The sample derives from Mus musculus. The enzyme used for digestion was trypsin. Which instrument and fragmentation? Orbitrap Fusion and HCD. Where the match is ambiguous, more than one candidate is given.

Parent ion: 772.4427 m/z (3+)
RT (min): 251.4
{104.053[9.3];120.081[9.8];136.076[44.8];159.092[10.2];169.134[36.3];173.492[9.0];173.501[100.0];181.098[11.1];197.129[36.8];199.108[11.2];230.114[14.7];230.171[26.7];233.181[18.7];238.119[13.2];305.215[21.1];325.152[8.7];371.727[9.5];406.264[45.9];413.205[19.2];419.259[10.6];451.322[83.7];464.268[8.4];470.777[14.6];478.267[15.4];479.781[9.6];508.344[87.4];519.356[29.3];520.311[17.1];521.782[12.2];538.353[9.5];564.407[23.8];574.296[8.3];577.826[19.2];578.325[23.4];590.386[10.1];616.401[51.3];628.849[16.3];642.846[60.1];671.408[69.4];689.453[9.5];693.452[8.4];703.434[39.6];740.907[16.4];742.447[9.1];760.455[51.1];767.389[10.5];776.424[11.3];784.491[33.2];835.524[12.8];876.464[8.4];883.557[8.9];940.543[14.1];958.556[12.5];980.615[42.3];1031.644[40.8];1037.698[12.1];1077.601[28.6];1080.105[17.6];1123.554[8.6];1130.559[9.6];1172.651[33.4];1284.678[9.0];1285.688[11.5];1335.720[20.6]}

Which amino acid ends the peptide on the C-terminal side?
That is lysine (K).

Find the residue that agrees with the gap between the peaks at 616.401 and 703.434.
The peaks are 87.033 apart, matching serine (S) with residue mass 87.032.

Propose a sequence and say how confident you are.
(+304.21)-TPLSGPTVDYPVLYGK(+304.21) (99%)

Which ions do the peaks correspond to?
imm Y: 136.076
internal-PV-CO: 169.134
internal-PT-H2O: 181.098
internal-PV: 197.129
internal-PT: 199.108
intact tag: 305.215
b1: 406.264
internal-PTVD: 413.205
y1: 451.322
y2: 508.344
b3: 616.401
y3: 671.408
b4: 703.434
b5-H2O: 742.447
b5: 760.455
y4: 784.491
y5: 883.557
b7-H2O: 940.543
b7: 958.556
y6: 980.615
b9: 1172.651
b10: 1335.720

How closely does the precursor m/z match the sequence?
m/z (calc) = 772.4429; error = -0.3 ppm.